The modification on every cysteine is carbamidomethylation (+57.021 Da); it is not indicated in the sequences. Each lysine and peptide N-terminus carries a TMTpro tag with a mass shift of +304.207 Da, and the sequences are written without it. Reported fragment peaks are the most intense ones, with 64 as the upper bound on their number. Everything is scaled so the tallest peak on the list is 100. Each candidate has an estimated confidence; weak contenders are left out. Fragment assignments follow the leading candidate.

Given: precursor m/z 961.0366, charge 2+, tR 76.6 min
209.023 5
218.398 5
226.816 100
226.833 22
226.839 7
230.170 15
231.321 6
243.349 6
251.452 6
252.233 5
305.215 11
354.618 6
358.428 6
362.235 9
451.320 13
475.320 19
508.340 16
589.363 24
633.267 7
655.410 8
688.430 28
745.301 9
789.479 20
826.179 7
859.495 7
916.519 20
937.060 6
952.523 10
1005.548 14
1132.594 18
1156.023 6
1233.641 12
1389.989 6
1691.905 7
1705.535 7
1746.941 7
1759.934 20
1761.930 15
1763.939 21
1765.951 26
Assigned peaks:
451.320: y1
508.340: y2
655.410: y3
859.495: y5
916.519: y6
1132.594: y8
1233.641: y9
362.235: b1
475.320: b2
589.363: b3
688.430: b4
789.479: b5
1005.548: b7
952.523: precursor-NH3++
305.215: intact tag
ID: GLNVTSEGGFFGK (99%)
Molecular formula: C75[13C]14H139N17[15N]4O25; Monoisotopic mass: 1920.0602 Da; Mass error: -0.8 ppm; Bond coverage: 10 of 12; Neutral mass: 1920.059 Da

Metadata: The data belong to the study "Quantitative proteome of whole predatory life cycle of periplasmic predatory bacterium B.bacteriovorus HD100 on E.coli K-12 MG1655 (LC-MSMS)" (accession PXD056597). The sample under study is from Bdellovibrio bacteriovorus HD100. Sample conditions: strain: HD100 and K-12 MG1655; material: cell pellet; genotype: wild type; medium: Ca/HEPES buffer. Protein digestion was performed with trypsin. Instrument for these spectra: Orbitrap Fusion Lumos.